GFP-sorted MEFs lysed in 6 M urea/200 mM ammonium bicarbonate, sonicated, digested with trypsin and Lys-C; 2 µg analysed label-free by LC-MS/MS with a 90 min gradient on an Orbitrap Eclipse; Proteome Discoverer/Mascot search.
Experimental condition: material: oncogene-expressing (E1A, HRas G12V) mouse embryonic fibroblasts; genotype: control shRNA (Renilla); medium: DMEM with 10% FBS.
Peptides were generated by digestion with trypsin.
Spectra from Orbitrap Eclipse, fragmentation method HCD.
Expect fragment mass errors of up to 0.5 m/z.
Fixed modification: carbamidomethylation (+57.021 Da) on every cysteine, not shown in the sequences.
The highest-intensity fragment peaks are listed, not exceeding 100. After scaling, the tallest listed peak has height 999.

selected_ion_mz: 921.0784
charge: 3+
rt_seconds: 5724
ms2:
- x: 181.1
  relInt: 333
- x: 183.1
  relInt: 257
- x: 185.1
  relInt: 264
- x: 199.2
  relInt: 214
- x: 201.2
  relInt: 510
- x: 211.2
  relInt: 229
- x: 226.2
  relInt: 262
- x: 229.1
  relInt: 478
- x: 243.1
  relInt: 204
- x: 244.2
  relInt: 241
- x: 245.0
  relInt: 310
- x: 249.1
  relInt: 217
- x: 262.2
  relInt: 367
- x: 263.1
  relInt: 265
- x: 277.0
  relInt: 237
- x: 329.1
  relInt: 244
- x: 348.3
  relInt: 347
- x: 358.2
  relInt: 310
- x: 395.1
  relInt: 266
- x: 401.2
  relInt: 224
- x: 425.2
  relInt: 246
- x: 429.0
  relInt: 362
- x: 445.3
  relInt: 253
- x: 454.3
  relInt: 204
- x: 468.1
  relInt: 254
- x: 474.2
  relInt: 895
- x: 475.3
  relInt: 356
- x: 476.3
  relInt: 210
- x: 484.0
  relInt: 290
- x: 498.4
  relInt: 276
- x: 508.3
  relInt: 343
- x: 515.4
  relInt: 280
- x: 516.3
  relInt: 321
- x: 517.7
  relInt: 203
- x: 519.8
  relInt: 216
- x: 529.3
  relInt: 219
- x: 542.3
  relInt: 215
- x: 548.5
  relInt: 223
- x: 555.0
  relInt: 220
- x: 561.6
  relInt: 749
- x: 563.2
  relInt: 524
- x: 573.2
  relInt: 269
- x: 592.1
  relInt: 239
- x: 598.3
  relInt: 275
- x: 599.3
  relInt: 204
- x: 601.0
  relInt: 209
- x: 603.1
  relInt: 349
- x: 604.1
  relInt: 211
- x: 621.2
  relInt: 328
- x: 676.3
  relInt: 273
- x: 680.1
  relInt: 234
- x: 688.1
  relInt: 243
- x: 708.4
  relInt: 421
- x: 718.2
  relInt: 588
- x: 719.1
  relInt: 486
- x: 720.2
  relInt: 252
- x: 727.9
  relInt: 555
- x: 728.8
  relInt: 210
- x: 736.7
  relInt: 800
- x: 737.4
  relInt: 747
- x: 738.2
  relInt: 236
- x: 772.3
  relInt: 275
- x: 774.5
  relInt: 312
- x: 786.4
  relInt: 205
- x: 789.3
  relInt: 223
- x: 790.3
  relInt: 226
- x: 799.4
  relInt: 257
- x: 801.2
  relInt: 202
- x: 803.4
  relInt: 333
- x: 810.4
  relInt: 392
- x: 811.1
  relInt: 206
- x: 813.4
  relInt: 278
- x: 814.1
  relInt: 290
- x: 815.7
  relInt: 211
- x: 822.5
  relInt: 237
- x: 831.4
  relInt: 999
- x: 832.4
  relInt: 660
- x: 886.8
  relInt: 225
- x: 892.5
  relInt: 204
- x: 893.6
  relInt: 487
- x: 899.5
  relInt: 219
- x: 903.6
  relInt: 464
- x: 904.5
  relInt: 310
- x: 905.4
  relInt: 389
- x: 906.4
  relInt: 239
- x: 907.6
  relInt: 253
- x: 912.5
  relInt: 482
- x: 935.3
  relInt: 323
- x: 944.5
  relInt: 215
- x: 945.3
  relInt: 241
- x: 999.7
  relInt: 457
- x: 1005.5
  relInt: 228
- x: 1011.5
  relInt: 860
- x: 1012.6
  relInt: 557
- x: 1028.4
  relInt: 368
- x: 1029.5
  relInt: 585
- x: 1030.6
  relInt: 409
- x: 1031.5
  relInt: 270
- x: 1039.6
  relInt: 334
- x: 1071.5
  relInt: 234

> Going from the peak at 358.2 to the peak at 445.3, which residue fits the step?
Measured gap 87.1 versus residue mass 87.0: a match to serine (S).

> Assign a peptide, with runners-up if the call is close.
PLFSASDLPTLFPMTDCCFSPDDK 99%

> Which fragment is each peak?
831.4 is b8, 474.2 is y4, 1011.5 is b10-H2O, 736.7 is y12++, 832.4 is b8 isotope, 1029.5 is b10, 1012.6 is b10-H2O isotope, 708.4 is y6, 1030.6 is b10 isotope, 810.4 is y13++ or b15++, 1028.4 is y8, 262.2 is y2, 475.3 is y4 isotope, 516.3 is b5, 358.2 is b3, 183.1 is a2, 445.3 is b4, 211.2 is b2

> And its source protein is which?
WD repeat-containing protein 70 (Wdr70, Q3TWF6), residues 416 to 439.

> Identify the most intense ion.
The identity of the m/z 831.4 peak is b8: the first 8 residues (PLFSASDL), charge 1+.

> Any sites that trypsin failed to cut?
Zero missed sites.